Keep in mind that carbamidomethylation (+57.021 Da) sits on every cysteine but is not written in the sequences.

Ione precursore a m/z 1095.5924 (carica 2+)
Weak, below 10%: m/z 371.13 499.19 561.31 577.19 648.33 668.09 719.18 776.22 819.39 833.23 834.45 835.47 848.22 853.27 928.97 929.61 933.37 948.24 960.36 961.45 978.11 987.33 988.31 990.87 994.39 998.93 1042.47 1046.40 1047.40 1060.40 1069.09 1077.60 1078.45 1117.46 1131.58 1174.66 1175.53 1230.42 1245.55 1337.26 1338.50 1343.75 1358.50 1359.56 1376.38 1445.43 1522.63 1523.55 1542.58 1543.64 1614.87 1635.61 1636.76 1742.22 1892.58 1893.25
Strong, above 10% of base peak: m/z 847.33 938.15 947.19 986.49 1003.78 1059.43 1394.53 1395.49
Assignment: AILPCIKGYDVIAQAQSGTGK
ID confidence: toss-up
Competing matches: AIIPCIKGYDVIAQAQSGTGK (toss-up)
I/L variants: identical fragment masses.
Neutral mass: 2189.170 Da
Interpreted peaks (top candidate):
y6	577.19
y7	648.33
y8	776.22
y9	847.33
y10	960.36
y11	1059.43
y14	1394.53
y15	1522.63
y18²⁺	947.19
y19²⁺	1003.78
b8	853.27
b10	1131.58
b11	1230.42
b12	1343.75
b14	1542.58
y11-NH3	1042.47
y18-H2O²⁺	938.15
y9 iso1	848.22
y10 iso1	961.45
y11 iso1	1060.40
y14 iso1	1395.49
y15 iso1	1523.55

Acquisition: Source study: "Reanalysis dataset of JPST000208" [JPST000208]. The biological material was derived from Homo sapiens. Experimental condition: material: cultured cells; health: colorectal cancer; mixed cell lines: SW480 (non-metastatic) and SW620 (metastatic). The digest was prepared with trypsin. Acquisition was done on LTQ Orbitrap Velos. Fragment m/z values are accurate only to about 0.5.